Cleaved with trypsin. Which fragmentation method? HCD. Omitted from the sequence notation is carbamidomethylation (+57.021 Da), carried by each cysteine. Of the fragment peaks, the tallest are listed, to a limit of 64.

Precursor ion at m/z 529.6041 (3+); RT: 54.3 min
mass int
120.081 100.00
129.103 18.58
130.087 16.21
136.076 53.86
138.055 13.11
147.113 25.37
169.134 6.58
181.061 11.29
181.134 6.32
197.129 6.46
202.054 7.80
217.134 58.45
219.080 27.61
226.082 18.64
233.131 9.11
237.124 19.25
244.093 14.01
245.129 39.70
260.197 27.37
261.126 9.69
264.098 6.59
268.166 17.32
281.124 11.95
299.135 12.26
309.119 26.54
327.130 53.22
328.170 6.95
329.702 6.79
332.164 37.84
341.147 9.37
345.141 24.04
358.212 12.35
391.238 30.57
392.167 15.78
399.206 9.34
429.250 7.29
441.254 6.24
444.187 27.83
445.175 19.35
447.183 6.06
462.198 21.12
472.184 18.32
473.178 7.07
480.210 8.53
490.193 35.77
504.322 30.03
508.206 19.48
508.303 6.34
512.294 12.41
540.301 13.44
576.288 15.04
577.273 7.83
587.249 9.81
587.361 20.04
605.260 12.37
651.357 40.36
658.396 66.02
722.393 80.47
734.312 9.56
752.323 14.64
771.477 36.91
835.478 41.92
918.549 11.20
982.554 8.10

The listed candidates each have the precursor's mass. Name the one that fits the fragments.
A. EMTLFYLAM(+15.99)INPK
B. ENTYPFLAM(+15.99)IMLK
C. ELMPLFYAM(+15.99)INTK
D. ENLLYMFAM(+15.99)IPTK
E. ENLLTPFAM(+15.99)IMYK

B
Looking at matched b and y ions, we get 2 for A, 14 for B, 1 for C, 2 for D and 2 for E.

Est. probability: 0.99
Fragment ions: 147.113 (y1); 260.197 (y2); 391.238 (y3); 504.322 (y4); 651.357 (y5); 722.393 (y6); 835.478 (y7); 982.554 (y8); 540.301 (y9 2+); 244.093 (b2); 345.141 (b3); 508.206 (b4); 605.260 (b5); 752.323 (b6); 129.103 (y1-H2O); 130.087 (y1-NH3); 587.361 (y5-CH4SO); 658.396 (y6-CH4SO); 771.477 (y7-CH4SO); 918.549 (y8-CH4SO); 508.303 (y9-CH4SO 2+); 226.082 (b2-H2O); 327.130 (b3-H2O); 490.193 (b4-H2O); 587.249 (b5-H2O); 734.312 (b6-H2O); 480.210 (a4); 217.134 (internal PF-CO); 219.080 (internal AM(+15.99)); 245.129 (internal PF); 261.126 (internal YP); 332.164 (internal LAM(+15.99)); 358.212 (internal PFL); 392.167 (internal M(+15.99)IM); 429.250 (internal PFLA); 576.288 (internal PFLAM(+15.99)); 120.081 (imm(F)); 136.076 (imm(Y))